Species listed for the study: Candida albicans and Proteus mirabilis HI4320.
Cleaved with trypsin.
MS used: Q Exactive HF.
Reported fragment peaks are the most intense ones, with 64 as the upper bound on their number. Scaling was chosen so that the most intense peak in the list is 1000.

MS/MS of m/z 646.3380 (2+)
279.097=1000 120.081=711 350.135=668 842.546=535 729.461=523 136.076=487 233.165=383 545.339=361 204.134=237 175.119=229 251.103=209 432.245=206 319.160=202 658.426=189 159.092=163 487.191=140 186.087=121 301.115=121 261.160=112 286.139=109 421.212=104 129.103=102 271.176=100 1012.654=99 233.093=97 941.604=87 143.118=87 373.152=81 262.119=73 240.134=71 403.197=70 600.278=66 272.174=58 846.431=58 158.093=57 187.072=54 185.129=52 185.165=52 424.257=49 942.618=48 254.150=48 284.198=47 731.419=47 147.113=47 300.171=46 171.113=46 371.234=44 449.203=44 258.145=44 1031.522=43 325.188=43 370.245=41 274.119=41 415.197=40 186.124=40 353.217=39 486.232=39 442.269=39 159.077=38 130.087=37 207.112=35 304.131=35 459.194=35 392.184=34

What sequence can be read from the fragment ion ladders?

In neutral form, the 2+ precursor at m/z 646.3380 has a mass of 1290.661 Da.

y series, read from the C-terminus, beginning at water plus a proton (19.018):
y1 147.113: +128.095 = K
y2 204.134: +57.021 = G
y3 319.160: +115.026 = D
y4 432.245: +113.085 = L/I
y5 545.339: +113.094 = L/I
y6 731.419: +186.080 = W
y7 846.431: +115.012 = D
y9 1031.522: +185.091 = a gap that fits A + N, or G + Q (order open)
Mass difference, last y ion to MH+: 260.15 = a gap that fits F + L/I (order open)

So far the sequence reads (260.15 Da)(185.091 Da)DWLLDGK, with masses in place of the unread parts. Any L could be I.

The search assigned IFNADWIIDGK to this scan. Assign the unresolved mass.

260.15 Da is IF, whose residues add up to 260.152.
185.091 Da is NA, whose residues add up to 185.080.
Total: 1290.661 Da calculated, 1290.661 Da from the precursor.

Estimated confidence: confident
Annotation:
- imm(F), 120.081
- y1-H2O, 129.103
- y1-NH3, 130.087
- y1, 147.113
- imm(W), 159.092
- y2-H2O, 186.124
- y2, 204.134
- a2, 233.165
- b2, 261.160
- int. IDG, 286.139
- int. NAD, 301.115
- y3, 319.160
- int. ADW, 373.152
- int. DWI, 415.197
- y4, 432.245
- int. ADWI, 486.232
- int. NADW, 487.191
- y5, 545.339
- y6, 731.419
- y7, 846.431
- y9, 1031.522
Probable second peptide in the scan: YDAVIALGTVIR, charge 2, m/z 645.87; its peaks: y1 175.119, b2 279.097, b3 350.135, b4 449.203, y6 658.426, y7 729.461, y8 842.546, y10 1012.654